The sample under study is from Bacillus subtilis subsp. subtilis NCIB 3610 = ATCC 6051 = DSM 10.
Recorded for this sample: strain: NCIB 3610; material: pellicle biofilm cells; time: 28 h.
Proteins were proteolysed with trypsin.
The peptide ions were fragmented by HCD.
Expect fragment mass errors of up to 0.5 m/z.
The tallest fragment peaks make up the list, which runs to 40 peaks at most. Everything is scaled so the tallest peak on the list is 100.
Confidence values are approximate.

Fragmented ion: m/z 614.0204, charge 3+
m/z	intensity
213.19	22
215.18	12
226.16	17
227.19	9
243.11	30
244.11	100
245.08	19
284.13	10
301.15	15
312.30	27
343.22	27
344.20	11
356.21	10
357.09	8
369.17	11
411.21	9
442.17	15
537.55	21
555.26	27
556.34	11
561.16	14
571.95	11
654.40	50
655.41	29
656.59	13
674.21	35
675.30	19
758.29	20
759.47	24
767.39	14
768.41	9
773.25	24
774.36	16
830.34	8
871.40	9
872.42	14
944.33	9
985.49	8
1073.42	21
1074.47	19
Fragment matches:
244.11: y2 +PK
343.22: y3 +V
442.17: y4 +V
555.26: y5 +L
654.40: y6 +V
767.39: y7 +I
561.16: b5
674.21: b6 +L
773.25: b7 +V
830.34: b8 +G
944.33: b9 +N
1073.42: b10 +E
556.34: y5 isotope
675.30: b6 isotope
Interpretation: KDSTELVGNEIVLVVPK
Confidence in the match: high
Modified residues: none
Calculated mass: 1839.0353 Da
Error: +2.2 ppm
Protein's organism: Bacillus subtilis